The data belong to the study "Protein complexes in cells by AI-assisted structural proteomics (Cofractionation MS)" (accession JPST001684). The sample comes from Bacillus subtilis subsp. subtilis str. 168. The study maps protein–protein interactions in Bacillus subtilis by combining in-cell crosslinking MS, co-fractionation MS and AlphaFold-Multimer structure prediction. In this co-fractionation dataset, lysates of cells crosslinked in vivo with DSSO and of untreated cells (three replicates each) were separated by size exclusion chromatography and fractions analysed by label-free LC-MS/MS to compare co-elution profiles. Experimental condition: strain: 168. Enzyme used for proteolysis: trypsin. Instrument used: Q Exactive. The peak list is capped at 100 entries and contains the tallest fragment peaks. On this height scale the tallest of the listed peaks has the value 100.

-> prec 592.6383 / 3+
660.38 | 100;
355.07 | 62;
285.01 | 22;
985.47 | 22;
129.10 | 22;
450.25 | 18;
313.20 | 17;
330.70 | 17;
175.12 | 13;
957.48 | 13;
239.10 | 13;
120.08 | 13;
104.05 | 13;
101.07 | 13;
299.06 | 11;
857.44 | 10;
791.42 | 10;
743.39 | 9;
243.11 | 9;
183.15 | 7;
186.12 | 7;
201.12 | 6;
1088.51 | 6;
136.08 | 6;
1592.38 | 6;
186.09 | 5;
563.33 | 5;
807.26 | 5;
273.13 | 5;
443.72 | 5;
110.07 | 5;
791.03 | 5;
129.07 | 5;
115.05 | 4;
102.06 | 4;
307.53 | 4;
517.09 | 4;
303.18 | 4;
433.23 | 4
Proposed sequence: GVRPGFEGGQMPLFQR
How sure: 0.99
Mods: none
Chemical formula: C79H122N24O21S
Mass error: -0.4 ppm
Intensity explained: 62%
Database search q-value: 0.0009
Source protein: Large ribosomal subunit protein uL15 (rplO, P19946)
Protein's organism: Bacillus subtilis
Measured neutral mass: 1774.893 Da
Specificity: one end was not made by the enzyme
Assignments:
mz,ion
660.38,y5
985.47,b10
129.10,a2
450.25,y3
313.20,b3
330.70,y5++
175.12,y1
120.08,Imm-F
104.05,Imm-M
101.07,Imm-Q
857.44,b9
791.42,y6
743.39,b7
243.11,int GGQ
186.09,int GQ
563.33,y4
115.05,int GG
102.06,Imm-E
303.18,y2
433.23,y3-NH3